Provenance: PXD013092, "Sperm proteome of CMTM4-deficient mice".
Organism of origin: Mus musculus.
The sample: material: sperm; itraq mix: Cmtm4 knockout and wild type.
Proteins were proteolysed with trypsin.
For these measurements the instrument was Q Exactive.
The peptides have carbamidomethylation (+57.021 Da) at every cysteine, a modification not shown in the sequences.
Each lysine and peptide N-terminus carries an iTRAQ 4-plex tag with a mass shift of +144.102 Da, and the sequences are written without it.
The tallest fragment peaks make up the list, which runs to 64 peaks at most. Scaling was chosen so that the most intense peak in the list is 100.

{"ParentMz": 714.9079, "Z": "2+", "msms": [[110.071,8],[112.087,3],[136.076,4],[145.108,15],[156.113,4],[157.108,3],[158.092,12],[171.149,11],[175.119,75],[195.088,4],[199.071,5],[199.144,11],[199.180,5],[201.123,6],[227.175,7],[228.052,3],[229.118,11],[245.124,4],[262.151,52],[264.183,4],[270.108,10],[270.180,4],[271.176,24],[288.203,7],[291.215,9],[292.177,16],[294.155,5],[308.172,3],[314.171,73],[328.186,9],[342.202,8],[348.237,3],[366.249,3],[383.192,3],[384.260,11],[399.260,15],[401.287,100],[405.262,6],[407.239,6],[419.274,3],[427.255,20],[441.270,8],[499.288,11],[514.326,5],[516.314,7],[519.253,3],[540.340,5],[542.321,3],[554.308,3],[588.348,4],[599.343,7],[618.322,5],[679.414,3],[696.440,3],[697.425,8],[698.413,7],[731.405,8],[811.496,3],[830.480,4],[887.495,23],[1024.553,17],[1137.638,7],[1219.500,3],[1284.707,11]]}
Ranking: {"FLHGVIVAADSR": "99%"}
Mods: only the fixed ones; Precursor mass error: +0.4 ppm; Matched intensity: 42%; From protein: Proteasome subunit beta type-5 (Psmb5, O55234); Residues: 67-78; Organism: Mus musculus; Precursor neutral mass: 1427.801 Da
Annotated peaks: 175.119 y1; 262.151 y2; 887.495 y9; 1024.553 y10; 292.177 b1; 145.108 whole tag; 158.092 y1-NH3; 110.071 H immonium; 731.405 y7; 698.413 b5; 599.343 b4; 1137.638 y11; 405.262 b2; 407.239 LHGV internal; 514.326 a3; 618.322 y6; 294.155 HGV internal; 830.480 y8; 245.124 y2-NH3; 264.183 a1; 270.180 GVI internal; 308.172 LHG internal; 157.108 y1-H2O; 519.253 y5; 112.087 R-NH3 immonium; 811.496 b6; 542.321 b3